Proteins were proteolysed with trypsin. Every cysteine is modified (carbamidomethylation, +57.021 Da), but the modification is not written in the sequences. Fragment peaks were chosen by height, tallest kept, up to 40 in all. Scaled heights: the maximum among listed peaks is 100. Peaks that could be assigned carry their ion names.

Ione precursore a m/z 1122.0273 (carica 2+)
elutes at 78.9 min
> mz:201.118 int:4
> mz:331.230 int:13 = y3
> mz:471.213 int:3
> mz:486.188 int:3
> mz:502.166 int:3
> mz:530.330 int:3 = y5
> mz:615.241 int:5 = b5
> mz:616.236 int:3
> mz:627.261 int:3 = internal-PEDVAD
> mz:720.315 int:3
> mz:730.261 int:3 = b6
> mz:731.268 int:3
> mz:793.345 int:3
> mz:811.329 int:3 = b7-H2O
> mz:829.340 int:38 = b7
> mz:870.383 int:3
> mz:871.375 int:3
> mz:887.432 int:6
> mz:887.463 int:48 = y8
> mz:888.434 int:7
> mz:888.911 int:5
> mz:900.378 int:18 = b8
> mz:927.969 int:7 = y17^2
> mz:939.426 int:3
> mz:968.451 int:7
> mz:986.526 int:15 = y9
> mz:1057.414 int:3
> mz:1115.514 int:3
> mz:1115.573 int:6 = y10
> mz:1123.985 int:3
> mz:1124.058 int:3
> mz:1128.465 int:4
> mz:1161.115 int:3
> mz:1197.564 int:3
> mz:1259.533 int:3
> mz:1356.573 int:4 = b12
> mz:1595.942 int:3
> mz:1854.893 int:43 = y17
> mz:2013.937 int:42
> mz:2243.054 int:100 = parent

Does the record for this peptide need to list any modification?
None to report.

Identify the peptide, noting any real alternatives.
- DICPEDVADLEVPEMQAIAK, probability 99%

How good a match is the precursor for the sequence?
-4.3 ppm, based on a calculated m/z of 1122.0321.

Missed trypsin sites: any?
There are none.

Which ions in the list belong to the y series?
y3, y5, y8, y9, y10 and y17.

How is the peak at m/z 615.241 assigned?
You are looking at b5 at m/z 615.241, which corresponds to the first 5 residues (DICPE), charge 1+.